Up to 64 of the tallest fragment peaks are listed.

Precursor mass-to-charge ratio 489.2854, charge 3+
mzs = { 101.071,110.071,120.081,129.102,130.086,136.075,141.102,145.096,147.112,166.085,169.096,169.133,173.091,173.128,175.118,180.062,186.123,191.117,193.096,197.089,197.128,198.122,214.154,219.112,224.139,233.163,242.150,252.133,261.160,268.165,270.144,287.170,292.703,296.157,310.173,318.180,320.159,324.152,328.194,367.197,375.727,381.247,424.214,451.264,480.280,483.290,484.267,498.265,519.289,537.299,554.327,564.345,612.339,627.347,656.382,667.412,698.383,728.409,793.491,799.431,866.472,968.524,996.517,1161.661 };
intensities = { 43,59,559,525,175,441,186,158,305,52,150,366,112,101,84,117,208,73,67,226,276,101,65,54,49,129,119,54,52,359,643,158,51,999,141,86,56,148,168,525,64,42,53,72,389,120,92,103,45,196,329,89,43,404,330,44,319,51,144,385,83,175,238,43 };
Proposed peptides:
- TK[+57.0215]PVALTAFLGYK - likely, 75%
Observed mass: 1464.834 Da
Peaks accounted for: 270.144 is b2-NH3, 120.081 is F immonium, 367.197 is y3, 129.102 is y1-H2O, 136.075 is Y immonium, 627.347 is y5, 480.280 is y4, 799.431 is y7, 169.133 is internal-PV-CO, 268.165 is internal-PVA, 554.327 is b5, 698.383 is y6, 147.112 is y1, 197.128 is internal-PV, 537.299 is b5-NH3, 130.086 is y1-NH3, 287.170 is b2, 145.096 is internal-TA-CO, 310.173 is y2, 233.163 is internal-FL-CO, 483.290 is b4, 242.150 is b4 2+, 173.091 is internal-TA, 318.180 is internal-FLG, 191.117 is internal-AF-CO, 375.727 is b7-H2O 2+, 320.159 is internal-TAF, 219.112 is internal-AF, 261.160 is internal-FL, 667.412 is b6, 1161.661 is y11-H2O, 381.247 is internal-PVAL

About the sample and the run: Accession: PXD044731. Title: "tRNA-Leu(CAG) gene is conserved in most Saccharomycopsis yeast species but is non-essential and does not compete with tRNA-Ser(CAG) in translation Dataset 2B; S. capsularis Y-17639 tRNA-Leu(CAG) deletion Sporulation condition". Sample origin: Saccharomycopsis capsularis. Conditions of this sample: strain: NRRL Y-17639; genotype: tRNA-Leu(CAG) deletion; material: cells; treatment: sporulation condition; medium: YM agar; time: 24 days at 25 °C. Digestion protease: trypsin. Spectrometer: Q Exactive. Fragment peaks have been charge-reduced to 1+ wherever their charge could be determined.